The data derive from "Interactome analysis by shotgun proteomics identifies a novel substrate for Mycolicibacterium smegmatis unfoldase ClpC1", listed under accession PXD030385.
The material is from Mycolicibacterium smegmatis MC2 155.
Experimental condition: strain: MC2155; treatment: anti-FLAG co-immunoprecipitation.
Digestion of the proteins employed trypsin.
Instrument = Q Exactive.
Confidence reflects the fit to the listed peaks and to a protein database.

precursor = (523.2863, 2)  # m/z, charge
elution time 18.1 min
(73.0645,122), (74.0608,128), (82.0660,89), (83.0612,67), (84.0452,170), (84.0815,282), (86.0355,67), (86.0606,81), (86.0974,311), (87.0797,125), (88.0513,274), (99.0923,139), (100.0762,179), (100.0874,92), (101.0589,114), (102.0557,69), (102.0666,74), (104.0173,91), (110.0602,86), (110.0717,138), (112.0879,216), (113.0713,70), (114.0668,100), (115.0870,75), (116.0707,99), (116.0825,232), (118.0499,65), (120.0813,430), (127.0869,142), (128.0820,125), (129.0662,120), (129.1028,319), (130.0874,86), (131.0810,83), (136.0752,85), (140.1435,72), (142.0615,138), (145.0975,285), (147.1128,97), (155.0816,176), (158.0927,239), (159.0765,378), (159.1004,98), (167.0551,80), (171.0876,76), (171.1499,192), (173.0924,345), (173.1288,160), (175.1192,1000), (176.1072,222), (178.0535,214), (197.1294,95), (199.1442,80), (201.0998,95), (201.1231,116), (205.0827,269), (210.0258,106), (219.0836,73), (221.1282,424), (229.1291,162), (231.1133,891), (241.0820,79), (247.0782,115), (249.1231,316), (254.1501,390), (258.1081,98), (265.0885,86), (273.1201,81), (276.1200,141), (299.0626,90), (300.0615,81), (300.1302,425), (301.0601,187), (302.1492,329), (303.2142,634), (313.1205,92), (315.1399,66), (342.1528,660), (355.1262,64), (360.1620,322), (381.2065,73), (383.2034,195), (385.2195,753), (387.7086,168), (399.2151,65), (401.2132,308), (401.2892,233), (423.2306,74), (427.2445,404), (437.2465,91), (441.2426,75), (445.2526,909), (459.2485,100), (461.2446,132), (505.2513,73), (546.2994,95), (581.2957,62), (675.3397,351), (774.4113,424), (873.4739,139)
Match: ATVVEQDKR
Est. probability: 99%
Alternative assignments: none found
Modified residues: none; Molecular formula: C43H76N14O16; Calculated monoisotopic mass: 1044.5564 Da; Mass error: +1.6 ppm; Explained intensity: 28%; Source protein: Tripeptidyl-peptidase B Serine peptidase MEROPS family S33 (MSMEI_4195, I7G4U3); Residues: 393-401; Observed mass: 1044.558 Da; Order not fixed by the main ion series: A1-T2, Q6-D7
Peak identities:
175.1192,y(1)
303.2142,y(2)
774.4113,y(6)
254.1501,b(3)-H2O
675.3397,y(5)
173.0924,b(2)
401.2132,y(3)-NH3
145.0975,a(2)
84.0815,Imm-K-NH3
158.0927,y(1)-NH3
112.0879,Imm-R-NH3
155.0816,b(2)-H2O
84.0452,Imm-E-H2O
387.7086,y(6)^2
873.4739,y(7)
74.0608,Imm-T
546.2994,y(4)
437.2465,y(7)^2
102.0557,Imm-E